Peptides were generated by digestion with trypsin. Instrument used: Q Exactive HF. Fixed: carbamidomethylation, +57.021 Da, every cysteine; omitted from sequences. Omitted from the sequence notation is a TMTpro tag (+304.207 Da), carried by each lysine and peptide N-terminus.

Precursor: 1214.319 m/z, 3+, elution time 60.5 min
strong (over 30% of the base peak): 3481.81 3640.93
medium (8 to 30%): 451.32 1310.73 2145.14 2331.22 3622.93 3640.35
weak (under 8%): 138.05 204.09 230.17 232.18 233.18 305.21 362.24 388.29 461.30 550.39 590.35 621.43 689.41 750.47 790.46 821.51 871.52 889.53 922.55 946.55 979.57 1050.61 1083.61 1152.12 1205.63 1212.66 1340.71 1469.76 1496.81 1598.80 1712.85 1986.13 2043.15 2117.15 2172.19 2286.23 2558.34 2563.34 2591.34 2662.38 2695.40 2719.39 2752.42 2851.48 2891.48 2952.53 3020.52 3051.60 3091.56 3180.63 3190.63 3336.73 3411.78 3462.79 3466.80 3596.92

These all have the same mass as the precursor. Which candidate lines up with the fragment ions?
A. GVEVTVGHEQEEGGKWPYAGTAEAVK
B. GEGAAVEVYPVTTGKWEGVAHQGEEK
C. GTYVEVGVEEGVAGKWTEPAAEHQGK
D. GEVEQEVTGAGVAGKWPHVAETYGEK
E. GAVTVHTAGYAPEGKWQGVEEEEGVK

A; GVEVTVGHEQEEGGKWPYAGTAEAVK. Ion types: b and y; matched: 42 for A, 3 for B, 3 for C, 5 for D and 5 for E.

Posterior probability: 99%
Labelled peaks: whole tag = 305.21 | b1 = 362.24 | y1 = 451.32 | b2 = 461.30 | y2 = 550.39 | b3 = 590.35 | y3 = 621.43 | b4 = 689.41 | y4 = 750.47 | b5 = 790.46 | y5 = 821.51 | b6-H2O = 871.52 | b6 = 889.53 | y6 = 922.55 | b7 = 946.55 | y7 = 979.57 | y8 = 1050.61 | b8 = 1083.61 | b17-H2O²⁺ = 1205.63 | b9 = 1212.66 | y10 = 1310.73 | b10 = 1340.71 | b11 = 1469.76 | y11 = 1496.81 | b12 = 1598.80 | b14 = 1712.85 | y13 = 1986.13 | y14 = 2043.15 | a15 = 2117.15 | b15 = 2145.14 | y15 = 2172.19 | b16 = 2331.22 | y18 = 2558.34 | a18 = 2563.34 | b18 = 2591.34 | b19 = 2662.38 | y19 = 2695.40 | b20 = 2719.39 | y20 = 2752.42 | y21 = 2851.48 | b22 = 2891.48 | y22 = 2952.53 | b23 = 3020.52 | y23 = 3051.60 | b24 = 3091.56 | y24 = 3180.63 | b25 = 3190.63 | prec = 3640.93